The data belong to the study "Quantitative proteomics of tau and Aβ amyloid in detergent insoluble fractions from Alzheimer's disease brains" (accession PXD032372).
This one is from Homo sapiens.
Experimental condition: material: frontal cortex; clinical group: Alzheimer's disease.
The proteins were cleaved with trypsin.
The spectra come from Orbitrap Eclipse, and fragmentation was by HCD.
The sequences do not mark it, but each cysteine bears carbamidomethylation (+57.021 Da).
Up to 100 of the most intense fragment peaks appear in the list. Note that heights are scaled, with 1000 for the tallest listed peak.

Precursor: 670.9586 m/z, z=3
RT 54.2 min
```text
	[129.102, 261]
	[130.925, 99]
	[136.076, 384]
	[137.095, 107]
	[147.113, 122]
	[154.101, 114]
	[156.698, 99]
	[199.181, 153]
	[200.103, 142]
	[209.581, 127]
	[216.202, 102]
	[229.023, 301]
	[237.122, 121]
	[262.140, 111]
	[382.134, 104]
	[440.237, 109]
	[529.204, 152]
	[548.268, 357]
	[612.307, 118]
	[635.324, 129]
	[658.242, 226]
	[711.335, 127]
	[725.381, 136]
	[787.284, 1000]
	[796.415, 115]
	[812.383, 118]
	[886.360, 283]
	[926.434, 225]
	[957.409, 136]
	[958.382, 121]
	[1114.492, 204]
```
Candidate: HEDFEEVAQNTYTNADK
Assignment confidence: confident, 99%
Also possible: none in contention
Modifications: none
Calculated mass: 2009.8603 Da
Precursor error: -3.1 ppm
Bond coverage: 12 of 16
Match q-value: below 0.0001
Source protein: Triple functional domain protein (TRIO, O75962)
Location: 610-626
Taxon: Homo sapiens
Measured neutral mass: 2009.854 Da
Order not fixed by the main ion series: H1-D3, T13-A15
Ions assigned:
m/z 147.11: y1 +K
m/z 262.14: y2 +D
m/z 548.27: y5 +TNA
m/z 711.34: y6 +Y
m/z 812.38: y7 +T
m/z 926.43: y8 +N
m/z 382.13: b3 +HED
m/z 529.20: b4 +F
m/z 658.24: b5 +E
m/z 787.28: b6 +E
m/z 886.36: b7 +V
m/z 957.41: b8 +A
m/z 129.10: y1-H2O
m/z 200.10: AQ internal
m/z 136.08: imm. Y